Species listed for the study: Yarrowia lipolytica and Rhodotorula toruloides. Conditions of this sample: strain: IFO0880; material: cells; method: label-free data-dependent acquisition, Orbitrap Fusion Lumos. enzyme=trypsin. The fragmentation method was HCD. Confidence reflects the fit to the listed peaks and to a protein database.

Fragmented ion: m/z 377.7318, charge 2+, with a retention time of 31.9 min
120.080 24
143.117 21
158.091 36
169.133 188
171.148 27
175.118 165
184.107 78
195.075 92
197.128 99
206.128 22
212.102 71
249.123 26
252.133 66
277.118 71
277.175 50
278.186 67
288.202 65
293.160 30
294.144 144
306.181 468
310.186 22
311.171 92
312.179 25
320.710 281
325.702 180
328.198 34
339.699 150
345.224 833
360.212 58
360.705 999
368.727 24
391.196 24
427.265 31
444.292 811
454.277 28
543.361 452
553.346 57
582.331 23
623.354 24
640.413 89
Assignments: 175.118 -> y1, 288.202 -> y2, 345.224 -> y3, 444.292 -> y4, 543.361 -> y5, 640.413 -> y6, 320.710 -> y6^2+, 212.102 -> b2, 311.171 -> b3, 158.091 -> y1-NH3, 328.198 -> y3-NH3, 427.265 -> y4-NH3, 195.075 -> b2-NH3, 293.160 -> b3-H2O, 294.144 -> b3-NH3, 184.107 -> a2, 368.727 -> precursor-H2O^2+, 169.133 -> int PV-CO, 197.128 -> int PV
Putative peptide: NPVVGIR (secure)
Formula: C33H59N11O9; Calculated monoisotopic mass: 753.4497 Da; Precursor mass error: -0.9 ppm; Explained intensity: 60%; Cleavages seen: 6 of 6; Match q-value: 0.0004; Residues whose order the peaks leave open: none